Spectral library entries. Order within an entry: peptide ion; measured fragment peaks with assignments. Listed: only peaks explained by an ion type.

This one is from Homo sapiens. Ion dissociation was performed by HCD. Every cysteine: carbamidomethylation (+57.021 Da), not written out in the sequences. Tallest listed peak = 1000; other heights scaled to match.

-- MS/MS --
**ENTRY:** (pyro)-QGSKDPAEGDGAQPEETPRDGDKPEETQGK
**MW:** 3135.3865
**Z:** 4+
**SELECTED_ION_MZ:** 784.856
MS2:
101.072:142 [immonium Q]
102.056:34 [immonium E]
129.066:34 [internal GA]
129.103:123 [y1-H2O]
227.104:66 [internal PE]
230.077:73 [internal GDG]
298.140:34 [internal PAE]
394.695:63 [y7++]
398.677:38 [b8++]
433.242:36 [y4]
457.193:30 [internal PEET]
499.216:228 [b5]
513.219:45 [b11++]
596.270:57 [b6]
638.301:235 [y17+++]
667.306:204 [b7]
779.374:73 [y14++]
788.377:123 [y7]
796.345:184 [b8]
825.370:34 [a9]
843.902:114 [y15++]
853.371:37 [b9]
880.067:36 [y25+++]
908.419:71 [y16++]
916.473:33 [y8]
947.943:79 [y17-H2O++]
948.441:124 [y17-NH3++]
956.949:1000 [y17++]
968.389:90 [b10]
1011.972:73 [y18-H2O++]
1012.470:122 [y18-NH3++]
1025.423:262 [b11]
1078.443:37 [b12-H2O]
1096.457:141 [b12]
1224.509:68 [b13]
Certainty: very strong

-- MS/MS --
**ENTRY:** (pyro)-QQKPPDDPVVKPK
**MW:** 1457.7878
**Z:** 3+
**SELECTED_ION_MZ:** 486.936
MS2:
129.102:787 [y1-H2O]
147.112:50 [y1]
169.134:395 [internal PV-CO]
197.128:230 [internal PV]
213.086:59 [internal PD]
226.155:435 [y2-H2O]
228.170:188 [internal VK]
240.098:44 [b2]
244.165:1000 [y2]
296.196:86 [internal PVV]
310.139:95 [internal PPD]
325.222:61 [internal VKP]
328.113:94 [internal PDD]
334.228:596 [y6++]
372.259:161 [y3]
388.165:85 [b7-NH3++]
425.166:684 [internal PPDD]
448.219:239 [b4-NH3]
453.317:96 [y4-H2O]
465.245:83 [b4]
471.329:617 [y4]
537.303:49 [y10-H2O++]
546.309:103 [y10++]
570.396:311 [y5]
660.301:100 [b6-NH3]
667.445:302 [y6]
677.319:79 [b6]
774.339:65 [b7-H2O]
792.350:713 [b7]
Certainty: very strong

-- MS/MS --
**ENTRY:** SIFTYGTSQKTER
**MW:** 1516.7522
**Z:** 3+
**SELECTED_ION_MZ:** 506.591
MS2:
120.081:237 [immonium F]
136.076:223 [immonium Y]
173.129:1000 [a2]
175.119:251 [y1]
183.113:30 [b2-H2O]
201.124:152 [b2]
221.129:118 [internal FT-CO]
231.114:66 [internal FT-H2O]
249.123:89 [internal FT]
405.211:52 [y3]
425.227:44 [y7++]
444.733:49 [y8-H2O++]
453.736:113 [y8++]
526.264:65 [y9-H2O++]
533.307:63 [y4]
535.268:423 [y9++]
576.786:58 [y10-H2O++]
585.792:345 [y10++]
650.320:187 [y11-H2O++]
659.326:746 [y11++]
661.365:45 [y5]
748.395:121 [y6]
849.446:61 [y7]
888.460:42 [y8-H2O]
906.464:201 [y8]
1069.527:179 [y9]
Certainty: very strong